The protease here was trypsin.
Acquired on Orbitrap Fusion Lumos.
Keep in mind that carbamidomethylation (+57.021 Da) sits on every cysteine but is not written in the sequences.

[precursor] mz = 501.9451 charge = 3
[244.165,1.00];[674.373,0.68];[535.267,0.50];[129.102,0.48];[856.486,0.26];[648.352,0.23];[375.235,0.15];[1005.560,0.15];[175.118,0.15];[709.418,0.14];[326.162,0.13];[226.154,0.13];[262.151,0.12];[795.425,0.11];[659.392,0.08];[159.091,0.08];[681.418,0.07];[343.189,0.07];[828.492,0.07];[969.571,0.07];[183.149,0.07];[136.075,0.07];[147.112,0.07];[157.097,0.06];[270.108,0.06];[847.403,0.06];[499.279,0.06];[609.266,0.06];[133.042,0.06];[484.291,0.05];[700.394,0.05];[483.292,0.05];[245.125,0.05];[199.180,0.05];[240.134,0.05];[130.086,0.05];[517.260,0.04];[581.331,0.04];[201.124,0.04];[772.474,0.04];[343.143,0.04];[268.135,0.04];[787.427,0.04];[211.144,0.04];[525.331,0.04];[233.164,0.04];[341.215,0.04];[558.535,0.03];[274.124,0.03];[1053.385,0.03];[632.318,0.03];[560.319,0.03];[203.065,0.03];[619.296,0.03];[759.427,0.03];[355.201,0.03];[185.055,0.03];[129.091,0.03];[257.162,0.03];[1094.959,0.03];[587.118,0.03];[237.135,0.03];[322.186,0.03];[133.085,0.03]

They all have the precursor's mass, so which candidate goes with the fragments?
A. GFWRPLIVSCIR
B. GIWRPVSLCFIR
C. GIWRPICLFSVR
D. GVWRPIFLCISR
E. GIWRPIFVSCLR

Candidate D: GVWRPIFLCISR.

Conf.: 99%
Identified fragments:
m/z 175.118: y1
m/z 262.151: y2
m/z 375.235: y3
m/z 535.267: y4
m/z 268.135: y4 2+
m/z 648.352: y5
m/z 795.425: y6
m/z 1005.560: y8
m/z 581.331: y9 2+
m/z 674.373: y10 2+
m/z 157.097: b2
m/z 499.279: b4
m/z 709.418: b6
m/z 856.486: b7
m/z 969.571: b8
m/z 245.125: y2-NH3
m/z 517.260: y4-H2O
m/z 129.102: a2
m/z 681.418: a6
m/z 828.492: a7
m/z 183.149: PI-CO internal
m/z 201.124: IS internal
m/z 211.144: PI internal
m/z 274.124: LC internal
m/z 343.189: WR internal
m/z 133.042: imm C(cam)
m/z 159.091: imm W